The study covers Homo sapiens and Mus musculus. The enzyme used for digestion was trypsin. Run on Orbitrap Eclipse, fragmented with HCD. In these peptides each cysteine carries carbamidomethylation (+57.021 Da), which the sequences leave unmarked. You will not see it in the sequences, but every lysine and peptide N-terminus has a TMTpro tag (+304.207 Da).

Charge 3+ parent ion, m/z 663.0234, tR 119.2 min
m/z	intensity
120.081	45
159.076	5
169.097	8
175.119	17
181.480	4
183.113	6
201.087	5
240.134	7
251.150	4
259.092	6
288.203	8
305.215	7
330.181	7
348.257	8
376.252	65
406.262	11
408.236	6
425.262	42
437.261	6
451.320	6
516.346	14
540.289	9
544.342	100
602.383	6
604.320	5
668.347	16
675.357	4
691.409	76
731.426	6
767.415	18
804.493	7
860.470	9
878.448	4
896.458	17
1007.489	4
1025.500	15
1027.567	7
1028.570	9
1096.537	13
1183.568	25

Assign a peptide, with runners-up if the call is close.
  APAFLSAEEVQDHLR, 0.99

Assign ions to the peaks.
[(120.081, "imm F"), (159.076, "internal-SA"), (169.097, "internal-PA"), (175.119, "y1"), (201.087, "internal-AE"), (251.150, "internal-HL"), (259.092, "internal-EE"), (288.203, "y2"), (305.215, "whole tag"), (348.257, "a1"), (376.252, "b1"), (408.236, "y3-17"), (425.262, "y3"), (516.346, "a3"), (540.289, "y4"), (544.342, "b3"), (668.347, "y5"), (691.409, "b4"), (767.415, "y6"), (804.493, "b5"), (878.448, "y7-18"), (896.458, "y7"), (1007.489, "y8-18"), (1025.500, "y8"), (1096.537, "y9"), (1183.568, "y10")]

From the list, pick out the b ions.
b1, b3, b4 and b5.

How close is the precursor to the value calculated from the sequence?
The deviation from the calculated m/z of 663.0238 is -0.6 ppm.

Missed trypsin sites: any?
It has none.

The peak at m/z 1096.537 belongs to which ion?
The peak at m/z 1096.537 comes from y9, that is, the last 9 residues (AEEVQDHLR), charge 1+.